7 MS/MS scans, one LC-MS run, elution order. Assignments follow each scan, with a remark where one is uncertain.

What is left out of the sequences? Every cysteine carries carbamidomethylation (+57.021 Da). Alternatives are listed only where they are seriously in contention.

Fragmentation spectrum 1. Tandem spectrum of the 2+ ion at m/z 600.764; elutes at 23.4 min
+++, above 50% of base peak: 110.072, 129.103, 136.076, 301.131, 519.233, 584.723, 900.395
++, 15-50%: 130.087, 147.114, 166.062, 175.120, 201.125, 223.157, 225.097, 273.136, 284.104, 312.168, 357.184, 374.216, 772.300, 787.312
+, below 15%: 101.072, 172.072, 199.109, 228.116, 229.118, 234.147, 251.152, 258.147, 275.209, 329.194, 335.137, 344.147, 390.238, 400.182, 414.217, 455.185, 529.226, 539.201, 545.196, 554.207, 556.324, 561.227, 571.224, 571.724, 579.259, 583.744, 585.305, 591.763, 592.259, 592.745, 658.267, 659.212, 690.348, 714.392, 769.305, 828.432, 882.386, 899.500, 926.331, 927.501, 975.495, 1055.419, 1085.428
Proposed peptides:
1. YHIEEEGSSK + a sodium ion in place of a proton (+21.982 Da) (site open) [0.90]
Source protein: Phosphoglycerate kinase (PGK1, P46273)
Interpreted peaks: 110.072 immonium H; 129.103 y1-H2O; 130.087 y1-NH3; 136.076 immonium Y; 147.114 y1; 223.157 internal HI-CO; 234.147 y2; 251.152 internal HI; 273.136 a2; 301.131 b2; 414.217 b3; 519.233 y9²⁺; 529.226 y5; 591.763 p-H2O²⁺; 592.259 p-H2O²⁺ isotope; 658.267 y6; 769.305 y7-H2O; 787.312 y7; 882.386 y8-H2O; 900.395 y8

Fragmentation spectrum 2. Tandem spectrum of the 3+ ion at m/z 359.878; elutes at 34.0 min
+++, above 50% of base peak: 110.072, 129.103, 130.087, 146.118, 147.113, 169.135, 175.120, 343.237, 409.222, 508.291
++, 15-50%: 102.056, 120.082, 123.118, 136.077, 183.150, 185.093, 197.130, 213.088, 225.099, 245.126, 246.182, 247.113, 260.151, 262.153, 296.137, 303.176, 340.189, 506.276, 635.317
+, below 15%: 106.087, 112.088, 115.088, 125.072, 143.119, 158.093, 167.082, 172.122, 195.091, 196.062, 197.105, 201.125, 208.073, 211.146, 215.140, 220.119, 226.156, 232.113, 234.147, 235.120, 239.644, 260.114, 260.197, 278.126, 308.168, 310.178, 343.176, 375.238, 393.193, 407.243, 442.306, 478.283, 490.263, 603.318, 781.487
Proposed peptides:
1. ASHPIEVPVK at M+1 [0.99]
Chemical formula: C49H81N13O14 | Calculated mass: 1075.6026 Da | Explained intensity: 35% | Source protein: Aminopeptidase 2 (APE2, Q59KZ1)
Interpreted peaks: 102.056 immonium E; 110.072 immonium H; 129.103 y1-H2O; 130.087 y1-NH3; 147.113 y1; 172.122 y3²⁺; 246.182 y2; 278.126 b3-H2O; 296.137 b3; 340.189 internal PIE; 343.237 y3; 393.193 b4; 442.306 y4; 478.283 a5; 506.276 b5; 635.317 b6; 781.487 y7

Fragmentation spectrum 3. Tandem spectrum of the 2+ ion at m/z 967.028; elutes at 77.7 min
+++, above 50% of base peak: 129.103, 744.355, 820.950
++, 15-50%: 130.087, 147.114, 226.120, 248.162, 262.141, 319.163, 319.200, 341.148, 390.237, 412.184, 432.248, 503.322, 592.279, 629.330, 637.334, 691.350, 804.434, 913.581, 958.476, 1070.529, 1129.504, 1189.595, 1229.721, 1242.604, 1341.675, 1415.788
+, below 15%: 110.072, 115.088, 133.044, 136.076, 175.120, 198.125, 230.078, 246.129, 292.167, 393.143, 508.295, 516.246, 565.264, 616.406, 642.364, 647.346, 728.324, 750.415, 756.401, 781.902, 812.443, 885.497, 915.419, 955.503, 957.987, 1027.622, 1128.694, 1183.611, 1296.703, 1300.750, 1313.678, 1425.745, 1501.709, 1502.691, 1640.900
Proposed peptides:
1. YKPQDATTNPSLILAATK at M+1 [0.99]
Chemical formula: C86H142N22O28 | Calculated mass: 1931.0364 Da | Explained intensity: 40% | Source protein: Transaldolase (TAL1, Q5A017)
Interpreted peaks: 129.103 y1-H2O; 130.087 y1-NH3; 136.076 immonium Y; 147.114 y1; 248.162 y2; 292.167 b2; 319.200 y3; 341.148 internal PQD; 390.237 y4; 412.184 internal PQDA; 503.322 y5; 616.406 y6; 642.364 y13-NH3²⁺; 812.443 y16-NH3²⁺; 820.950 y16²⁺; 913.581 y9; 1027.622 y10; 1229.721 y12; 1300.750 y13; 1415.788 y14; 1640.900 y16

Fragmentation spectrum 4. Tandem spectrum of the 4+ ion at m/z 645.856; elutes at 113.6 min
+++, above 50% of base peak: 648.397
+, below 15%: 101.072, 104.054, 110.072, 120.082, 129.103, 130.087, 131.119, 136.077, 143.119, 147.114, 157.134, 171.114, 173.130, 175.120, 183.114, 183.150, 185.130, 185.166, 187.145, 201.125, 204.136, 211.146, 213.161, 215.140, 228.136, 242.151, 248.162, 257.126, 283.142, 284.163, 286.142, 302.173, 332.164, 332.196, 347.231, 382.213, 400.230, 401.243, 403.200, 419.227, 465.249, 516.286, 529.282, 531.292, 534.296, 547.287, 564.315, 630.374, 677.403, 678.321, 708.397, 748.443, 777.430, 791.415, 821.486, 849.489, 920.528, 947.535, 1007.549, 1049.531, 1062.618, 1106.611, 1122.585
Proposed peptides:
1. VILDHVSGWVKPGQVTALMGASGAGK at M+2 [0.90]
Chemical formula: C115H188N32O33S | Calculated mass: 2577.3737 Da | Explained intensity: 28%
Interpreted peaks: 101.072 immonium Q; 104.054 immonium M; 110.072 immonium H; 129.103 y1-H2O; 130.087 y1-NH3; 147.114 y1; 185.166 a2; 204.136 y2; 213.161 b2; 283.142 internal PGQ; 332.196 y4; 382.213 internal PGQV; 419.227 y5; 465.249 internal LDHV; 529.282 y7-H2O; 547.287 y7; 677.403 b6; 678.321 y8; 777.430 y17-H2O²⁺; 791.415 y9; 1007.549 b9; 1106.611 b10

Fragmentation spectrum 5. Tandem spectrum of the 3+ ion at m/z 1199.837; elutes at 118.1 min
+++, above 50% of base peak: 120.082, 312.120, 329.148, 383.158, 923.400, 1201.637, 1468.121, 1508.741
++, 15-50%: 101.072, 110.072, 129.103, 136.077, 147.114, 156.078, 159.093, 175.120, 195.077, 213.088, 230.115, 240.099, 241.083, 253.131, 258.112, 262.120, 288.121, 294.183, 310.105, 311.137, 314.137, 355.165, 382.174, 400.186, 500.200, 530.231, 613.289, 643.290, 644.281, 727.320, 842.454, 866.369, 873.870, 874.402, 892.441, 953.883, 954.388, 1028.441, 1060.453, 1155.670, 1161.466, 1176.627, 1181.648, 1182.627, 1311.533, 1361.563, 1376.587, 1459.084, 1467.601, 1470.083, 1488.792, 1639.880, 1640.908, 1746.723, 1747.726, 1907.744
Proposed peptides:
1. QEAAFNPDTGEINWDCPCLGGMAHGPCGEEFK at M+3 [0.75]
2. QEAAFNPDTGEIN[Deamidated]WDCPCLGGMAHGPCGEEFK at M+2 [0.05]
The 1 Da shift has two readings: isotope or deamidation.
Source protein: Mitochondrial intermembrane space import and assembly protein 40 (MIA40, O94030)
Interpreted peaks (first sequence): 101.072 a1; 110.072 immonium H; 120.082 immonium F; 129.103 y1-H2O; 147.114 y1; 159.093 immonium W; 213.088 internal PD; 230.115 a2; 240.099 b2-H2O; 241.083 b2-NH3; 258.112 b2; 262.120 internal FN; 288.121 internal TGE; 294.183 y2; 311.137 b3-H2O; 312.120 b3-NH3; 314.137 internal PDT; 329.148 b3; 382.174 b4-H2O; 383.158 b4-NH3; 400.186 b4; 500.200 internal PDTGE; 530.231 b5-NH3; 643.290 b6-H2O; 866.369 y7; 873.870 y16²⁺; 923.400 y8; 953.883 y17²⁺; 954.388 y17²⁺ isotope; 1060.453 y9; 1161.466 y20²⁺; 1361.563 y24²⁺; 1376.587 y13; 1459.084 y26-NH3²⁺; 1467.601 y26²⁺; 1746.723 y16; 1747.726 y16 isotope

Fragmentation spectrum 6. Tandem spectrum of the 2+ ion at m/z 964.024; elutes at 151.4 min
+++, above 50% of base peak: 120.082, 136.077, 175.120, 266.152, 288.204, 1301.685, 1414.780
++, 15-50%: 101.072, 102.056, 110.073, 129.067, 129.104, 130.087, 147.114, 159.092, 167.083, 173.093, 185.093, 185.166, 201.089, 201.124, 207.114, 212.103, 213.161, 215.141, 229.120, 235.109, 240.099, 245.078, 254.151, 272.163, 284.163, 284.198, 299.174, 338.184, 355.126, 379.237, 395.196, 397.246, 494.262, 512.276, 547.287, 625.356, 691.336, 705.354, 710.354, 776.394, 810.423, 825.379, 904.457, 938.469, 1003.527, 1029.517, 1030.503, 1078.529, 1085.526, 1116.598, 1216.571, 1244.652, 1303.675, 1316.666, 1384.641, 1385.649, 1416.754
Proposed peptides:
1. LDPSVIGQLVQATSNDIR at M+1 [0.99]
Chemical formula: C82H140N24O29 | Calculated mass: 1925.0218 Da | Explained intensity: 40% | Source protein: Replication factor C subunit 1 (RFC1, A0A1D8PHI0)
Interpreted peaks: 101.072 immonium Q; 175.120 y1; 201.124 a2; 229.120 b2; 266.152 internal PSV-H2O; 284.163 internal PSV; 288.204 y2; 299.174 internal IGQ; 395.196 b4-H2O; 397.246 internal PSVI; 494.262 b5-H2O; 512.276 b5; 625.356 b6; 705.354 y6; 776.394 y7; 810.423 b8; 904.457 y8; 1003.527 y9; 1116.598 y10; 1244.652 y11; 1301.685 y12; 1414.780 y13

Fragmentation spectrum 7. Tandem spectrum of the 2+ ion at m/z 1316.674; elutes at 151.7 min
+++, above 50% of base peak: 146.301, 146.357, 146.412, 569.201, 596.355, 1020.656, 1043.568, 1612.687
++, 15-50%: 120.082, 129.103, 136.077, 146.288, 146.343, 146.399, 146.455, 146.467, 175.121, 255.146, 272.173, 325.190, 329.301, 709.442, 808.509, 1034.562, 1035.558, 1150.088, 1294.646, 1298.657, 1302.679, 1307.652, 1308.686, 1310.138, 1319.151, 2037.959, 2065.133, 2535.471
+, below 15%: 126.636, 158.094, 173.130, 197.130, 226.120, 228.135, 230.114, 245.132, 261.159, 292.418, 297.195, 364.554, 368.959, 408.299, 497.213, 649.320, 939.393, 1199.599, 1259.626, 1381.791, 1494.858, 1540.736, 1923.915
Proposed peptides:
1. GYNPDQIEEALTGSDVIVIPAGVPR and a sodium ion in place of a proton (+21.982 Da), position not fixed by the fragments [0.40]
Interpreted peaks: 136.077 immonium Y; 158.094 y1-NH3; 175.121 y1; 226.120 internal PAG; 228.135 internal AGV; 255.146 y2-NH3; 272.173 y2; 325.190 internal PAGV; 569.201 b5; 596.355 y6; 709.442 y7; 808.509 y8; 939.393 b8; 1020.656 y10; 1612.687 b15; 1923.915 b18

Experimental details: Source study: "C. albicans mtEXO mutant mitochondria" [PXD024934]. The sample is from Candida albicans. Experimental condition: material: isolated mitochondria; extract: FASP trypsin digest. Protein cleavage by trypsin. The measurements used LTQ Orbitrap Elite as the mass spectrometer and HCD for fragmentation.